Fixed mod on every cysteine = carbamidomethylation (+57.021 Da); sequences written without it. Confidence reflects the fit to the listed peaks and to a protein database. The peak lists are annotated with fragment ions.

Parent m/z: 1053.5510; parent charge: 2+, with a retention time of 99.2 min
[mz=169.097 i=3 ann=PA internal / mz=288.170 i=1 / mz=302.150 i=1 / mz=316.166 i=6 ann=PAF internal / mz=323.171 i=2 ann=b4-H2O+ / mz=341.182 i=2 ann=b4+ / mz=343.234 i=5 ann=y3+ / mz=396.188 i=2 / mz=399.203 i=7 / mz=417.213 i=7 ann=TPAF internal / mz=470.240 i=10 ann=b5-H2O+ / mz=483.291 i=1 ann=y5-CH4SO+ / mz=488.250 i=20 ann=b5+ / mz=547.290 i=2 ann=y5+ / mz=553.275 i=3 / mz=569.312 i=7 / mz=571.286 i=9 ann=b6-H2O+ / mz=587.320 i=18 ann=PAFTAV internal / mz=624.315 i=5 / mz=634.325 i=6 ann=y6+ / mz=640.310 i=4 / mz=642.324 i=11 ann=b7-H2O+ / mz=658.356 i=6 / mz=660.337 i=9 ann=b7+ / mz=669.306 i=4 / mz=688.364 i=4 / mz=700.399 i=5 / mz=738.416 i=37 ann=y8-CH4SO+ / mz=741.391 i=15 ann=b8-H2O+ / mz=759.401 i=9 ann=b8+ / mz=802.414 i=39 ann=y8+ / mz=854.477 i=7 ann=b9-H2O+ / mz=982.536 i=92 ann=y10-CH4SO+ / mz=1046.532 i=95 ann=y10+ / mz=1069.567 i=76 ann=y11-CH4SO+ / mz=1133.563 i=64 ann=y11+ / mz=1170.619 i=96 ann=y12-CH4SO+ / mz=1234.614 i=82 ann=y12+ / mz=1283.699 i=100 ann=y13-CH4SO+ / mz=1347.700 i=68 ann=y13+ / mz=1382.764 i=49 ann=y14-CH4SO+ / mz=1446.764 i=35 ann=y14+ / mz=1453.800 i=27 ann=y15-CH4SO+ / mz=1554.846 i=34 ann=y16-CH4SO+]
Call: ATPAFTAVLTSPFPASGM[Oxidation]PVK
Confidence: confident, 98%
Modified residues: oxidation on M18; Monoisotopic mass: 2105.0867 Da; Intensity explained: 95%; Bond coverage: 11 of 20; Protein: Collagen alpha-2(VIII) chain (COL8A2, P25067); Neutral mass: 2105.087 Da; Peptide ends: one end was not made by the enzyme; Residues the ladder does not order: A1-A4, T6-A7, P12-F13, P14-A15, G17-M18, P19-K21

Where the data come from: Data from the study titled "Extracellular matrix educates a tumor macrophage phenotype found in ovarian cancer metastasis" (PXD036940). Source organism: Homo sapiens. Experimental condition: clinical group: ovarian cancer metastasis; extract: ECM enrichment, urea solubilization, trypsin digest. Enzyme used for proteolysis: trypsin. Mass spectrometer: Q Exactive.